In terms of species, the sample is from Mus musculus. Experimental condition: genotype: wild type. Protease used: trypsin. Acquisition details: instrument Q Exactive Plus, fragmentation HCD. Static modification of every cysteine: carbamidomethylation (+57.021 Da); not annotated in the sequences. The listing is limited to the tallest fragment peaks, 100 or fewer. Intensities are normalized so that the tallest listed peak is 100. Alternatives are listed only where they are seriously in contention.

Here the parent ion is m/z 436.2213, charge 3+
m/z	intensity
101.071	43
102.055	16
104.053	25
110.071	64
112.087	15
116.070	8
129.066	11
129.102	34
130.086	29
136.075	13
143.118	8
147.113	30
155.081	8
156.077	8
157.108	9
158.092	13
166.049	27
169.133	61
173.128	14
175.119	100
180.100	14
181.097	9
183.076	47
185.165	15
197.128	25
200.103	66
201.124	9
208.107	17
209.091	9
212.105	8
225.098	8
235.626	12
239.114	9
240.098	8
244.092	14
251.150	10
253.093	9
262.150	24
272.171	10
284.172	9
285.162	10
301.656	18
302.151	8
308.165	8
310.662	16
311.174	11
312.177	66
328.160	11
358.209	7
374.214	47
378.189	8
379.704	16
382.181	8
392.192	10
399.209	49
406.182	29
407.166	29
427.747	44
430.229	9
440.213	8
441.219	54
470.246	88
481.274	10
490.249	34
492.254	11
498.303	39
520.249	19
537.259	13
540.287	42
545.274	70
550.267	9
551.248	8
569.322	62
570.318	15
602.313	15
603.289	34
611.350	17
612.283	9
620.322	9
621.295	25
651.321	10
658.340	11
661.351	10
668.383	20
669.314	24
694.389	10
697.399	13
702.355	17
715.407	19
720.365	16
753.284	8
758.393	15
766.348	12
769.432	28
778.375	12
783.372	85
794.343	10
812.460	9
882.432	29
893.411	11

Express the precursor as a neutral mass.
Computed: 1305.642 Da. Method: (m/z − 1.00728) × 3.

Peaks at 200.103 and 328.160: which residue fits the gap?
Between the peaks lies a gap of 128.057, matching glutamine (Q), for which the residue mass is 128.059.

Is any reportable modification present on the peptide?
None to report.

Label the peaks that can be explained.
m/z 175.119: y1 +R
m/z 312.177: y2 +H
m/z 441.219: y3 +E
m/z 540.287: y4 +V
m/z 783.372: y6 +NE
m/z 392.192: y6²⁺
m/z 882.432: y7 +V
m/z 490.249: y8²⁺ +P
m/z 200.103: b2 +AQ
m/z 328.160: b3 +Q
m/z 157.108: y1-H2O
m/z 158.092: y1-NH3
m/z 212.105: y3-H2O²⁺
m/z 651.321: y5-H2O
m/z 766.348: y6-NH3
m/z 545.274: y9-H2O²⁺
m/z 183.076: b2-NH3
m/z 621.295: b6-NH3
m/z 440.213: int PVNE
m/z 101.071: Q immonium
m/z 102.055: E immonium
m/z 110.071: H immonium
m/z 112.087: R-NH3 immonium

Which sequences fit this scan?
AQQPVNEVEHR [99%]

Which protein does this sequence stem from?
NADH dehydrogenase [ubiquinone] iron-sulfur protein 6, mitochondrial (Ndufs6, P52503), residues 65 to 75.

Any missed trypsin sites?
No site was missed.